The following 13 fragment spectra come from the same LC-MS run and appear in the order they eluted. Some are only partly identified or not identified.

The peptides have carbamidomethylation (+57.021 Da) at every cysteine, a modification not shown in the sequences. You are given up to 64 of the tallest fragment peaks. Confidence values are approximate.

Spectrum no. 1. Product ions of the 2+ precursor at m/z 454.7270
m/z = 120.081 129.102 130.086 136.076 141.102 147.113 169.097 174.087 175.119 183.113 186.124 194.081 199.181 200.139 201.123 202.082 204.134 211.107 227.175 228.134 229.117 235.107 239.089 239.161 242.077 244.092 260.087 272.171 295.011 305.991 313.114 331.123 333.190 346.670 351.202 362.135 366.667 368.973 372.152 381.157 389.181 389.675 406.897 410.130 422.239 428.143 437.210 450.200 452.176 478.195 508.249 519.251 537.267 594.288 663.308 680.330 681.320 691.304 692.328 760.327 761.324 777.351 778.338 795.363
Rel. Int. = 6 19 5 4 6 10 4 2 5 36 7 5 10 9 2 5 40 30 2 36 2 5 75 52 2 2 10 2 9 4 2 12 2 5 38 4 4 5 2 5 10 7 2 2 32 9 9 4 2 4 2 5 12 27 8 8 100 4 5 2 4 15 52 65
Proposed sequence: LNSGN[Deamidated]AFGK (confidence 0.99)
Molecular formula: C39H61N11O14
Cleavages seen: 8 of 8
Stretches of unproven order: none
Fragment annotation: 120.081: immonium F | 129.102: y1-H2O | 130.086: y1-NH3 | 147.113: y1 | 174.087: internal NS-CO | 186.124: y2-H2O | 200.139: a2 | 202.082: internal NS | 204.134: y2 | 211.107: b2-NH3 | 228.134: b2 | 242.077: internal SGN[Deamidated]-H2O | 244.092: internal GN[Deamidated]A | 260.087: internal SGN[Deamidated] | 331.123: internal SGN[Deamidated]A | 333.190: y3-H2O | 351.202: y3 | 389.181: y8-H2O^2+ | 389.675: y8-NH3^2+ | 422.239: y4 | 537.267: y5 | 594.288: y6 | 663.308: y7-H2O | 681.320: y7 | 777.351: y8-H2O | 778.338: y8-NH3 | 795.363: y8

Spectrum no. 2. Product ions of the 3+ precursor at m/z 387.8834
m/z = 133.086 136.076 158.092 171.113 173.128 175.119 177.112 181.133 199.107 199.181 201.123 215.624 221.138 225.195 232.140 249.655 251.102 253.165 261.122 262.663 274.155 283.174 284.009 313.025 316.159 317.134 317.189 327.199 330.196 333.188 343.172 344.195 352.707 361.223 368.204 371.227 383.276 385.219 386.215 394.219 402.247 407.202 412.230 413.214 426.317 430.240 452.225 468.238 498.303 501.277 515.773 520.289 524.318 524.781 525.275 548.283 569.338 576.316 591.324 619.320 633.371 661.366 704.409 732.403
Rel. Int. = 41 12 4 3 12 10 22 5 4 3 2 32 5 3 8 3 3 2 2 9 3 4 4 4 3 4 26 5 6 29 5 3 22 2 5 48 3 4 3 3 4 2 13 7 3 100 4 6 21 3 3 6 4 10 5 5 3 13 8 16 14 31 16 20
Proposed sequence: LLRDYAPTGR (confidence 0.99)
Molecular formula: C51H84N16O15
Cleavages seen: 9 of 9
Stretches of unproven order: none
Fragment annotation: 136.076: immonium Y | 158.092: y1-NH3 | 171.113: internal PT-CO | 175.119: y1 | 199.107: internal PT | 199.181: a2 | 215.624: y4^2+ | 232.140: y2 | 249.655: b4^2+ | 316.159: y3-NH3 | 333.188: y3 | 383.276: b3 | 385.219: internal LRD | 412.230: y4-H2O | 413.214: y4-NH3 | 430.240: y4 | 468.238: y8^2+ | 498.303: b4 | 501.277: y5 | 515.773: y9-H2O^2+ | 524.781: y9^2+ | 548.283: internal LRDY | 633.371: a5 | 661.366: b5 | 704.409: a6 | 732.403: b6

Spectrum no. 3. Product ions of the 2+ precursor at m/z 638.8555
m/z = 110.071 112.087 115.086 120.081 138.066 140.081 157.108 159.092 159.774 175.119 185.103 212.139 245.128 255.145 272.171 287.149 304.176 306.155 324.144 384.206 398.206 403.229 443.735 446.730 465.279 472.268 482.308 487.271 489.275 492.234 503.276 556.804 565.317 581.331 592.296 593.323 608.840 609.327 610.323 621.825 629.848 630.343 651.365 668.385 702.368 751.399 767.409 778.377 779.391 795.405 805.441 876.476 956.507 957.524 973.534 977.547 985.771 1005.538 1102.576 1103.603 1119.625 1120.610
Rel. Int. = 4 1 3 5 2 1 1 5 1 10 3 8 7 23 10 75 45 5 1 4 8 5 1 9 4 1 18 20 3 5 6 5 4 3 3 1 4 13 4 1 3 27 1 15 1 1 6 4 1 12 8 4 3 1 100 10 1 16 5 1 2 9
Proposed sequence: FRPAHWPLPR (confidence 0.99)
Molecular formula: C62H89N19O11
Cleavages seen: 9 of 9
Stretches of unproven order: none
Fragment annotation: 110.071: immonium H | 112.087: immonium R-NH3 | 120.081: immonium F | 157.108: y1-H2O | 159.092: immonium W | 175.119: y1 | 255.145: y2-NH3 | 272.171: y2 | 287.149: b2-NH3 | 304.176: b2 | 306.155: internal PAH | 324.144: internal HW | 384.206: b3-NH3 | 398.206: b6^2+ | 403.229: y6^2+ | 446.730: b7^2+ | 465.279: y4-NH3 | 472.268: b4 | 482.308: y4 | 487.271: y8^2+ | 492.234: internal PAHW | 503.276: b8^2+ | 556.804: y9-NH3^2+ | 565.317: y9^2+ | 581.331: a5 | 592.296: b5-NH3 | 609.327: b5 | 629.848: prec-H2O^2+ | 630.343: prec-NH3^2+ | 651.365: y5-NH3 | 668.385: y5 | 702.368: internal PAHWPL | 767.409: a6 | 778.377: b6-NH3 | 795.405: b6 | 805.441: y6 | 876.476: y7 | 956.507: y8-NH3 | 973.534: y8 | 977.547: a8 | 1005.538: b8 | 1102.576: b9

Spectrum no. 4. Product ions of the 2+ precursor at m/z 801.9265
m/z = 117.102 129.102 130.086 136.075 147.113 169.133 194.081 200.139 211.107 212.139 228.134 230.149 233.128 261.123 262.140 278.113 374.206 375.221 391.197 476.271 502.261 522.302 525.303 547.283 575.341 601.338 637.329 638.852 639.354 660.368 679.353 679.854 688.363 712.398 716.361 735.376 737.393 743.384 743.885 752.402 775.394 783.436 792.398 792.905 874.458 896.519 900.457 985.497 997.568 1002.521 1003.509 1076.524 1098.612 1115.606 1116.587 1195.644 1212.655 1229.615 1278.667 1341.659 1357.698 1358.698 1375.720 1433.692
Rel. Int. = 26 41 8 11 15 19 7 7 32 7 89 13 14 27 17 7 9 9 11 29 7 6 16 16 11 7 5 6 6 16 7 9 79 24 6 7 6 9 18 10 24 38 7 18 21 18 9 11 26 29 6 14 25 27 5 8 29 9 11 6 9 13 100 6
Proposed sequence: VQYNTTIAHVTLDK (confidence 0.99)
Molecular formula: C71H115N19O23
Cleavages seen: 12 of 13
Stretches of unproven order: V1-Q2
Fragment annotation: 129.102: y1-H2O | 130.086: y1-NH3 | 136.075: immonium Y | 147.113: y1 | 200.139: a2 | 211.107: b2-NH3 | 228.134: b2 | 262.140: y2 | 278.113: internal YN | 375.221: y3 | 391.197: b3 | 476.271: y4 | 575.341: y5 | 679.353: y12-H2O^2+ | 679.854: y12-NH3^2+ | 688.363: y12^2+ | 712.398: y6 | 743.384: y13-H2O^2+ | 743.885: y13-NH3^2+ | 783.436: y7 | 896.519: y8 | 997.568: y9 | 1098.612: y10 | 1212.655: y11 | 1357.698: y12-H2O | 1358.698: y12-NH3 | 1375.720: y12

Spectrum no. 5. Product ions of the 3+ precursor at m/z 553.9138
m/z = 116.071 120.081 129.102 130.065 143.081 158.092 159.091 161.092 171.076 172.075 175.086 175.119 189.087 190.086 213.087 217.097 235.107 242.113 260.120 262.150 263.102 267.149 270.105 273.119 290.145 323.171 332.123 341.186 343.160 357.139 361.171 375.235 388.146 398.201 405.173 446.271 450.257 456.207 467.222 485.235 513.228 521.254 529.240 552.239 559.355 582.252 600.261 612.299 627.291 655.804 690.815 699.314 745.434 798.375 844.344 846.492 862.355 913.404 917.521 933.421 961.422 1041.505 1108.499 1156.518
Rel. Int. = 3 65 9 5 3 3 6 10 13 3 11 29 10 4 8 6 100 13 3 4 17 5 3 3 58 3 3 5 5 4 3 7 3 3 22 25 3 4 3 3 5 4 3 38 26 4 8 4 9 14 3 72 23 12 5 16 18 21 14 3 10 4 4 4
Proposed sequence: N[Deamidated]FSGPDKDVFFDDR (confidence 0.99)
Molecular formula: C74H102N18O26
Cleavages seen: 12 of 13
Stretches of unproven order: N1-F2
Fragment annotation: 120.081: immonium F | 158.092: y1-NH3 | 175.119: y1 | 213.087: internal PD | 235.107: a2 | 242.113: internal SGP | 263.102: b2 | 273.119: y2-NH3 | 290.145: y2 | 332.123: b3-H2O | 357.139: internal SGPD | 388.146: y3-NH3 | 398.201: internal GPDK | 405.173: y3 | 456.207: internal PDKD | 521.254: y8^2+ | 552.239: y4 | 627.291: y10^2+ | 655.804: y11^2+ | 690.815: y12-NH3^2+ | 699.314: y5 | 798.375: y6 | 844.344: b8-H2O | 862.355: b8 | 913.404: y7 | 961.422: b9 | 1041.505: y8 | 1108.499: b10 | 1156.518: y9

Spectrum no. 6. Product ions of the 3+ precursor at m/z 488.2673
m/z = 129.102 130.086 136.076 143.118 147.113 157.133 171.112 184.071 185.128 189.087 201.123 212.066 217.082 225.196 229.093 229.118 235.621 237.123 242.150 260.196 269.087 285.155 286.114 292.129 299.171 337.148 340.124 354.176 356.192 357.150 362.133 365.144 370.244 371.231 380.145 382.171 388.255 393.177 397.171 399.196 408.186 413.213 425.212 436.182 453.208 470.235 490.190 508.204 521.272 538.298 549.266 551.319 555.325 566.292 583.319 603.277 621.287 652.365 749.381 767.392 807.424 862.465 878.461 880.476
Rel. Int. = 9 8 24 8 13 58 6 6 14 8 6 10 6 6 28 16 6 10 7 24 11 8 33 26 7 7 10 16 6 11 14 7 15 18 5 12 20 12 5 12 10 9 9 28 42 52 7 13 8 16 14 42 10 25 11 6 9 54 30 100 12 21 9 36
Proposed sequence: AINNGLLDTYQLK (confidence 0.99)
Molecular formula: C65H107N17O21
Cleavages seen: 11 of 12
Stretches of unproven order: A1-I2
Fragment annotation: 129.102: y1-H2O | 130.086: y1-NH3 | 136.076: immonium Y | 143.118: internal GL-CO | 147.113: y1 | 157.133: a2 | 171.112: internal GL | 185.128: b2 | 189.087: internal DT-CO | 201.123: internal LD-CO | 217.082: internal DT | 229.093: internal NN | 229.118: internal LD | 242.150: internal QL | 260.196: y2 | 285.155: internal NGL | 286.114: internal NNG | 292.129: internal YQ | 299.171: b3 | 362.133: internal DTY-H2O | 370.244: y3-H2O | 371.231: y3-NH3 | 380.145: internal DTY | 388.255: y3 | 393.177: internal TYQ | 399.196: internal INNG | 413.213: b4 | 453.208: b5-NH3 | 470.235: b5 | 508.204: internal DTYQ | 551.319: y4 | 555.325: a6 | 566.292: b6-NH3 | 583.319: b6 | 652.365: y5 | 749.381: y6-H2O | 767.392: y6 | 862.465: y7-H2O | 880.476: y7

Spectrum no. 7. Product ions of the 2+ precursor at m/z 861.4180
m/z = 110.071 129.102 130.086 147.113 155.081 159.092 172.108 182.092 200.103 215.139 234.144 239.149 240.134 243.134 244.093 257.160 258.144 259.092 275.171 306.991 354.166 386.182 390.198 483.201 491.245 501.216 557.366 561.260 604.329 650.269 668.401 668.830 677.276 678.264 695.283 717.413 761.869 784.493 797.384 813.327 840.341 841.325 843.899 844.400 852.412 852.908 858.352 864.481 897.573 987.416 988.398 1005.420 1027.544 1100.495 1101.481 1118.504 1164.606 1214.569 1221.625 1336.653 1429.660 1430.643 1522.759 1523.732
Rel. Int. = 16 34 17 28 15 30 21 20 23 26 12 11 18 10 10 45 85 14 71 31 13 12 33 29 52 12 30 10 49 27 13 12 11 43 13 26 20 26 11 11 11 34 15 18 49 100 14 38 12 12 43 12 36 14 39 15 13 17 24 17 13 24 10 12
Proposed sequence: QAWN[Deamidated]GHYFILTDQK (confidence 0.99)
Molecular formula: C80H112N20O23
Cleavages seen: 13 of 13
Stretches of unproven order: none
Fragment annotation: 110.071: immonium H | 129.102: y1-H2O | 130.086: y1-NH3 | 147.113: y1 | 159.092: immonium W | 172.108: a2 | 182.092: b2-H2O | 200.103: b2 | 215.139: internal LT | 244.093: internal DQ | 257.160: y2-H2O | 258.144: y2-NH3 | 275.171: y2 | 386.182: b3 | 390.198: y3 | 483.201: b4-H2O | 491.245: y4 | 604.329: y5 | 668.830: y11^2+ | 677.276: b6-H2O | 678.264: b6-NH3 | 695.283: b6 | 717.413: y6 | 761.869: y12^2+ | 797.384: y13^2+ | 840.341: b7-H2O | 841.325: b7-NH3 | 852.412: prec-H2O^2+ | 852.908: prec-NH3^2+ | 858.352: b7 | 864.481: y7 | 987.416: b8-H2O | 988.398: b8-NH3 | 1005.420: b8 | 1027.544: y8 | 1100.495: b9-H2O | 1101.481: b9-NH3 | 1118.504: b9 | 1164.606: y9 | 1214.569: b10-NH3 | 1221.625: y10 | 1336.653: y11 | 1429.660: b12-H2O | 1430.643: b12-NH3

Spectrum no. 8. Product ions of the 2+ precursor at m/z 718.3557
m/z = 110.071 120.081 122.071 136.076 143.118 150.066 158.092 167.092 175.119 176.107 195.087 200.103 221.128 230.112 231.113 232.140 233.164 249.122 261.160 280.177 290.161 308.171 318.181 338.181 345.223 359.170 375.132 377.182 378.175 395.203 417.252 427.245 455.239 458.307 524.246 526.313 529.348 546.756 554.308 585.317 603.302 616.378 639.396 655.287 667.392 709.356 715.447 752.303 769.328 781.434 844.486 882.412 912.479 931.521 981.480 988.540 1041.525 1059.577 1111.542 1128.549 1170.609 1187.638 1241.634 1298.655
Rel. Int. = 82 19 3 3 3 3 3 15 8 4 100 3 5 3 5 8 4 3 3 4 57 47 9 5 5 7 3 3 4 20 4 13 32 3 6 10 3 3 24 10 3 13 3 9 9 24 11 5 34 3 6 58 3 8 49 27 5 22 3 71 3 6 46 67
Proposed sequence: HGLFVINMEYGR (confidence 0.90)
Molecular formula: C65H98N18O17S
Cleavages seen: 11 of 11
Stretches of unproven order: none
Fragment annotation: 110.071: immonium H | 120.081: immonium F | 136.076: immonium Y | 158.092: y1-NH3 | 167.092: a2 | 175.119: y1 | 195.087: b2 | 232.140: y2 | 233.164: internal LF-CO | 261.160: internal LF | 280.177: a3 | 290.161: b3-H2O | 308.171: b3 | 318.181: internal GLF | 375.132: internal NME | 378.175: y3-NH3 | 395.203: y3 | 417.252: internal GLFV | 427.245: a4 | 455.239: b4 | 524.246: y4 | 526.313: a5 | 554.308: b5 | 639.396: a6 | 655.287: y5 | 667.392: b6 | 709.356: prec-H2O^2+ | 752.303: y6-NH3 | 769.328: y6 | 781.434: b7 | 882.412: y7 | 912.479: b8 | 981.480: y8 | 1041.525: b9 | 1128.549: y9 | 1241.634: y10 | 1298.655: y11

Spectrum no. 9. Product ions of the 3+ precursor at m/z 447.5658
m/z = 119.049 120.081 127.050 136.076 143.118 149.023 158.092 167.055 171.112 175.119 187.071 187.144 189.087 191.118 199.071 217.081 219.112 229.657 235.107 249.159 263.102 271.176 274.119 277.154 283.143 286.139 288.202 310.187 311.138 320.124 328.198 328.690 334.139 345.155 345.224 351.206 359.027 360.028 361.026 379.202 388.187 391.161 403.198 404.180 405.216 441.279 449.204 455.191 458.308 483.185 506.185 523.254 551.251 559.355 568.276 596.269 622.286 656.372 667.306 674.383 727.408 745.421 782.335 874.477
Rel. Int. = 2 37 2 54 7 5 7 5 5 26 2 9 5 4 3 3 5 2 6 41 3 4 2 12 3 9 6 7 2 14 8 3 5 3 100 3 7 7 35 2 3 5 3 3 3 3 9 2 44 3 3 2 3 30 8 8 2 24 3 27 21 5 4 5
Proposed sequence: YLGDFADTLGLR (confidence 0.99)
Molecular formula: C61H93N15O19
Cleavages seen: 9 of 11
Stretches of unproven order: Y1-L2, G3-D4
Fragment annotation: 120.081: immonium F | 136.076: immonium Y | 143.118: internal LG-CO | 158.092: y1-NH3 | 171.112: internal LG | 175.119: y1 | 187.071: internal AD | 189.087: internal DT-CO | 191.118: internal FA-CO | 199.071: internal DT-H2O | 217.081: internal DT | 219.112: internal FA | 229.657: y4^2+ | 235.107: internal DF-CO | 249.159: a2 | 263.102: internal DF | 271.176: y2-NH3 | 277.154: b2 | 286.139: internal LGD | 288.202: y2 | 320.124: internal GDF | 328.198: y3-NH3 | 328.690: y6-H2O^2+ | 334.139: internal DFA | 345.224: y3 | 391.161: internal GDFA | 441.279: y4-NH3 | 449.204: b4 | 458.308: y4 | 559.355: y5 | 568.276: a5 | 596.269: b5 | 656.372: y6-H2O | 667.306: b6 | 674.383: y6 | 727.408: y7-H2O | 745.421: y7 | 782.335: b7 | 874.477: y8-H2O

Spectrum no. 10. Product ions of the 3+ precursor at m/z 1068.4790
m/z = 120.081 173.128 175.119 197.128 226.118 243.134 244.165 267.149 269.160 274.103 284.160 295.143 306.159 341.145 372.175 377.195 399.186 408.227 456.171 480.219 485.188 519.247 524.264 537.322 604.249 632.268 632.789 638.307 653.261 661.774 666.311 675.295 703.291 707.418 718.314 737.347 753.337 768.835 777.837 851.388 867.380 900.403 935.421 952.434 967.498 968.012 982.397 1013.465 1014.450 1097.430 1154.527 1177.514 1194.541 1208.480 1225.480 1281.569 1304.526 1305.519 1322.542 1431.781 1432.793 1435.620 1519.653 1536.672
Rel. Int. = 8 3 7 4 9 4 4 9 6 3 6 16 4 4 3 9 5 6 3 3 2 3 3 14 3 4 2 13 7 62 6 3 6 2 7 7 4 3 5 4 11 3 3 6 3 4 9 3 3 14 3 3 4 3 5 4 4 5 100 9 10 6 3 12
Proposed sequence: FFLEEANTNQSADSITLPQDDNDNFAMR (confidence 0.99)
Molecular formula: C136H203N37O51S
Cleavages seen: 21 of 27
Stretches of unproven order: N9-Q10, A12-I15
Fragment annotation: 120.081: immonium F | 175.119: y1 | 226.118: internal PQ | 243.134: internal LE | 267.149: a2 | 274.103: internal SAD | 295.143: b2 | 306.159: y2 | 341.145: internal PQD | 372.175: internal LEE | 377.195: y3 | 408.227: b3 | 456.171: internal PQDD | 519.247: internal FLEE | 524.264: y4 | 604.249: y10-H2O^2+ | 638.307: y5 | 653.261: y11-NH3^2+ | 661.774: y11^2+ | 666.311: b5 | 718.314: y12^2+ | 737.347: b6 | 753.337: y6 | 768.835: y13^2+ | 851.388: b7 | 867.380: y7 | 935.421: b8-NH3 | 952.434: b8 | 982.397: y8 | 1097.430: y9 | 1177.514: b10-NH3 | 1194.541: b10 | 1225.480: y10 | 1281.569: b11 | 1304.526: y11-H2O | 1305.519: y11-NH3 | 1322.542: y11 | 1435.620: y12 | 1519.653: y13-NH3 | 1536.672: y13

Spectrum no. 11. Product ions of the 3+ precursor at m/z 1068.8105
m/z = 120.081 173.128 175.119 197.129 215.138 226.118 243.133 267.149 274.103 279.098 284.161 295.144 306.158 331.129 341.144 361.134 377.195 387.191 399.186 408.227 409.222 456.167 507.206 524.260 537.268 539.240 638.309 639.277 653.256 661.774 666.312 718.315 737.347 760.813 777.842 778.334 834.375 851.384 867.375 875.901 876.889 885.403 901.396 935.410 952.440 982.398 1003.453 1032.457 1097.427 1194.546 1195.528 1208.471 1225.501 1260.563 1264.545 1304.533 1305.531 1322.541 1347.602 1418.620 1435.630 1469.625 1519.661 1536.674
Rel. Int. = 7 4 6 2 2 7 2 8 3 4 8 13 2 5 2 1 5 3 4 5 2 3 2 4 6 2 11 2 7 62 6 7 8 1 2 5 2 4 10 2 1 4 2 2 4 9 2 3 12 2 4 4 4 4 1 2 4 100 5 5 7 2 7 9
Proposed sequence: FFLEEANTNQSADSITLPQDDNDNFAMR as its M+1 isotope (confidence 0.60); or FFLEEANTN[Deamidated]QSADSITLPQDDNDNFAMR (confidence 0.15); or FFLEEANTNQ[Deamidated]SADSITLPQDDNDNFAMR (confidence 0.10)
Fragment annotation under the best match: 120.081: immonium F | 175.119: y1 | 197.129: internal IT-H2O | 215.138: internal IT | 226.118: internal PQ | 243.133: internal LE | 267.149: a2 | 274.103: internal SAD | 295.144: b2 | 306.158: y2 | 341.144: internal PQD | 361.134: internal SADS | 377.195: y3 | 408.227: b3 | 524.260: y4 | 537.268: b4 | 638.309: y5 | 653.256: y11-NH3^2+ | 661.774: y11^2+ | 666.312: b5 | 718.315: y12^2+ | 737.347: b6 | 834.375: b7-NH3 | 851.384: b7 | 867.375: y7 | 935.410: b8-NH3 | 952.440: b8 | 982.398: y8 | 1097.427: y9 | 1194.546: b10 | 1208.471: y10-NH3 | 1225.501: y10 | 1260.563: y23-H2O^2+ | 1264.545: b11-NH3 | 1304.533: y11-H2O | 1305.531: y11-H2O 13C | 1322.541: y11 | 1435.630: y12 | 1519.661: y13-NH3 | 1536.674: y13

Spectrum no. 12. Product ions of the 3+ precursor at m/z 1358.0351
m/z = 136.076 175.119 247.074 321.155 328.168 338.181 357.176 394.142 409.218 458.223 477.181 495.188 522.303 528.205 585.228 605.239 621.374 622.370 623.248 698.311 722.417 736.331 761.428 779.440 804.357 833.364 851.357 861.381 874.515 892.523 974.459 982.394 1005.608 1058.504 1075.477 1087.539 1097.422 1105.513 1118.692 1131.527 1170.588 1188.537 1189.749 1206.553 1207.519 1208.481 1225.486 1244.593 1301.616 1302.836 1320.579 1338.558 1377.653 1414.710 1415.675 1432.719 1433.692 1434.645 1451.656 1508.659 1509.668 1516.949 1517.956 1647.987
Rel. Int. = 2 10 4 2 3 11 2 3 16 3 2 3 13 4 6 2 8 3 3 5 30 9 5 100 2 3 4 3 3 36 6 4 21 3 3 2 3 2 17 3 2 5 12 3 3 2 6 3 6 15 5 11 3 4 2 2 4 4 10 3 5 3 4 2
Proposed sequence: DMFTQLDMDQLLGPEWDLYLMTIIALLLGTVIAYR (confidence 0.99)
Molecular formula: C188H295N41O53S3
Cleavages seen: 24 of 34
Stretches of unproven order: D1-M2, P14-L20, T22-A25
Fragment annotation: 136.076: immonium Y | 175.119: y1 | 247.074: b2 | 321.155: y2-NH3 | 338.181: y2 | 357.176: internal QLD | 394.142: b3 | 409.218: y3 | 458.223: internal TQLD | 477.181: b4-H2O | 495.188: b4 | 522.303: y4 | 528.205: internal PEWD | 605.239: b5-H2O | 621.374: y5 | 623.248: b5 | 722.417: y6 | 736.331: b6 | 761.428: y7-H2O | 779.440: y7 | 804.357: internal PEWDLY | 851.357: b7 | 874.515: y8-H2O | 892.523: y8 | 982.394: b8 | 1005.608: y9 | 1097.422: b9 | 1118.692: y10 | 1225.486: b10 | 1338.558: b11 | 1451.656: b12 | 1508.659: b13 | 1509.668: b13 13C | 1516.949: y14 | 1517.956: y14 13C | 1647.987: y15

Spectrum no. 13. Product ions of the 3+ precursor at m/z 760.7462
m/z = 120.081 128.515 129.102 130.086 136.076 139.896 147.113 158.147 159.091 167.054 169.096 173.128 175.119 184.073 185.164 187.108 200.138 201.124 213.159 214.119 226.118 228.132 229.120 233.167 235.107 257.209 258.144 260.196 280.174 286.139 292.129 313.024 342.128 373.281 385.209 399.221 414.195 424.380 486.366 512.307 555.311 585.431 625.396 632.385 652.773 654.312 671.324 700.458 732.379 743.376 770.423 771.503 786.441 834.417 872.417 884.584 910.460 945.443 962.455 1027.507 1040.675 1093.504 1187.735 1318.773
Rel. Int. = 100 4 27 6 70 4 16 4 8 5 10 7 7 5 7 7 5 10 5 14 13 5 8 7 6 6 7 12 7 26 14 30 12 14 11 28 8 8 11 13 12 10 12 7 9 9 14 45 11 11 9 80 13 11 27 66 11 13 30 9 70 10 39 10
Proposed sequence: VNEASGLYQMFGVLADVILLK (confidence 0.99)
Molecular formula: C105H170N24O30S
Cleavages seen: 14 of 20
Stretches of unproven order: V1-N2, E3-A4, S5-L7, Y8-Q9, G12-V13
Fragment annotation: 120.081: immonium F | 129.102: y1-H2O | 130.086: y1-NH3 | 136.076: immonium Y | 147.113: y1 | 185.164: internal VL-CO | 213.159: internal VL | 214.119: b2 | 258.144: internal SGL | 260.196: y2 | 286.139: internal ADV | 292.129: internal YQ | 373.281: y3 | 399.221: internal VLAD | 414.195: b4 | 486.366: y4 | 585.431: y5 | 654.312: b7-NH3 | 671.324: b7 | 700.458: y6 | 771.503: y7 | 884.584: y8 | 945.443: b9-NH3 | 962.455: b9 | 1040.675: y10 | 1093.504: b10 | 1187.735: y11 | 1318.773: y12

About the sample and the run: This one is from Homo sapiens. Proteolytic enzyme: trypsin. The data were collected using HCD fragmentation.